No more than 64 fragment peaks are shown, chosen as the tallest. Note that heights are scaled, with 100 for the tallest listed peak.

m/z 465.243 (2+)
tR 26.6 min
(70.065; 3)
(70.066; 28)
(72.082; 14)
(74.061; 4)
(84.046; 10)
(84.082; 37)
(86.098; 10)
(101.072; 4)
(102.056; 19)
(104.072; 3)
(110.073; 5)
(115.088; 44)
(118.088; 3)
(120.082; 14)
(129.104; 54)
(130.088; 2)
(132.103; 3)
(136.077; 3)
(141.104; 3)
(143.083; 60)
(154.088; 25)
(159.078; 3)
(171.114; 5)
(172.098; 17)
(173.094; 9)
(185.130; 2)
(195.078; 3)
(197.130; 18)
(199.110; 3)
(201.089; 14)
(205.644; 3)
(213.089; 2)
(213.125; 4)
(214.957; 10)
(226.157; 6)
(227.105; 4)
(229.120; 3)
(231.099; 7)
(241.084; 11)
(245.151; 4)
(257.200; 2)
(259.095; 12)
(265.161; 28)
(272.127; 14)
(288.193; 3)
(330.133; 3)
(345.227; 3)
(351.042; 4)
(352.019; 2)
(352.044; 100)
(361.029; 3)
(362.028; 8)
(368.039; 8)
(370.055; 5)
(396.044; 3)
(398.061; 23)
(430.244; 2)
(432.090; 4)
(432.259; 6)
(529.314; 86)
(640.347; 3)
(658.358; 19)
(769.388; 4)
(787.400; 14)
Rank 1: AAEEPSRAV
Estimated probability: 0.99
Mods: none
Calculated mass: 928.4614 Da
Share of listed intensity explained: 40%
Backbone bonds with an ion: 6 of 8
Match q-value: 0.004
From protein: Microtubule-associated protein 1B (MAP1B, P46821)
Taxon: Homo sapiens
Observed mass: 928.471 Da
Peak assignments: Imm-P = 70.065; Imm-V = 72.082; Imm-E-H2O = 84.046; Imm-E = 102.056; a2 = 115.088; y1 = 118.088; b2 = 143.083; y2-H2O = 171.114; y5++ = 265.161; b3 = 272.127; AEE internal = 330.133; y3 = 345.227; y4 = 432.259; y5 = 529.314; y6-H2O = 640.347; y6 = 658.358; y7-H2O = 769.388; y7 = 787.400

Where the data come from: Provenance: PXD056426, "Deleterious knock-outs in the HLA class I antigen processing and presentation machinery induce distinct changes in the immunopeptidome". The sample was prepared from Homo sapiens. Sample conditions: strain: HAP1; material: cultured cells; extract: HLA class I immunopeptides (W6/32 immunoprecipitation). Digestion protocol: none (no protease). Instrument and fragmentation method: Q Exactive HF, HCD.